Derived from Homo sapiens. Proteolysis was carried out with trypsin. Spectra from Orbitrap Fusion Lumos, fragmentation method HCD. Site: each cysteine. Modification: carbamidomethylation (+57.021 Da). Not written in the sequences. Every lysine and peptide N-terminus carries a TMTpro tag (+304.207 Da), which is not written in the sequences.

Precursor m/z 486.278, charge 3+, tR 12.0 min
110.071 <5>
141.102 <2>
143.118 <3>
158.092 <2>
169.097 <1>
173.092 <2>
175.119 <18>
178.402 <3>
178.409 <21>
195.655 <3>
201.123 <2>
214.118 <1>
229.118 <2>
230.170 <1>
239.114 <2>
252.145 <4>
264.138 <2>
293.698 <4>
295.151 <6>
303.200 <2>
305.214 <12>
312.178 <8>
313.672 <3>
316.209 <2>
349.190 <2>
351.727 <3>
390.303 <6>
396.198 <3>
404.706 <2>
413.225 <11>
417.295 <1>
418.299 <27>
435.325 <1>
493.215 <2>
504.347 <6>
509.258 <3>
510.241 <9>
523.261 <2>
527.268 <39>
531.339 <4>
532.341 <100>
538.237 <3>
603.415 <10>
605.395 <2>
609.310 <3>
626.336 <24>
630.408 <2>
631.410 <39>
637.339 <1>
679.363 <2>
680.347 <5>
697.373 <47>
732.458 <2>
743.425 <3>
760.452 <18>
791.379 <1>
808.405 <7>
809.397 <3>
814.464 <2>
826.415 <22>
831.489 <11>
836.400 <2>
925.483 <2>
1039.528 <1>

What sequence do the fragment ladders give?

The uncharged mass of the precursor at m/z 486.278 (3+) is 1455.812 Da.

y series, reading in from the C-terminus, initial value water plus a proton (19.018):
y1 175.119: +156.101 = R
y2 312.178: +137.059 = H
y3 413.225: +101.047 = T
y4 527.268: +114.043 = N
y5 626.336: +99.068 = V
y6 697.373: +71.037 = A
y7 826.415: +129.042 = E
y8 925.483: +99.068 = V
y9 1039.528: +114.045 = N
The last y ion falls 417.29 short of MH+, which corresponds to L/I with the terminal +304.21

Reading from the N-terminal end, the b series starts at a proton (1.007):
b1 418.299: +417.292 = L/I with the terminal +304.21
b2 532.341: +114.042 = N
b3 631.410: +99.069 = V
b4 760.452: +129.042 = E
b5 831.489: +71.037 = A

For the matched peptide, LNVEAVNTHR, the calculated mass is 1455.812 Da. Note that the steps do not separate L from I.

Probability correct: 0.99
Fragment assignments:
mz,ion
110.071,imm H
158.092,y1-NH3
175.119,y1
201.123,internal-VE-CO
214.118,internal-NV
229.118,internal-VE
239.114,internal-TH
264.138,y4 2+
295.151,y2-NH3
305.214,cleaved tag
312.178,y2
313.672,y5 2+
349.190,y6 2+
390.303,a1
396.198,y3-NH3
404.706,y7-H2O 2+
413.225,y3
418.299,b1
504.347,a2
509.258,y4-H2O
510.241,y4-NH3
527.268,y4
532.341,b2
603.415,a3
609.310,y5-NH3
626.336,y5
631.410,b3
679.363,y6-H2O
680.347,y6-NH3
697.373,y6
732.458,a4
743.425,b4-NH3
760.452,b4
808.405,y7-H2O
809.397,y7-NH3
814.464,b5-NH3
826.415,y7
831.489,b5
925.483,y8
1039.528,y9